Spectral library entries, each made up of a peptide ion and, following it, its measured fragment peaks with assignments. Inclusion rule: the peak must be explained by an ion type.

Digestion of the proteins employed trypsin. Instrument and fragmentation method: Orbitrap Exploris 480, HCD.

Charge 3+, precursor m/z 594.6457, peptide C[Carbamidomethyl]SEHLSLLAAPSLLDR
mz:102.055 ab:13 imm(E)
mz:110.072 ab:12 imm(H)
mz:175.118 ab:36 y1
mz:350.703 ab:39 y6(2+)
mz:403.229 ab:10 y3
mz:470.729 ab:10 b8(2+)
mz:603.345 ab:21 y5
mz:700.397 ab:100 y6
mz:714.284 ab:9 b6
mz:771.444 ab:18 y7
mz:809.363 ab:15 b7-H2O
mz:827.371 ab:33 b7
mz:842.476 ab:22 y8
mz:940.451 ab:22 b8
mz:1011.488 ab:19 b9
Confidence in the match: confident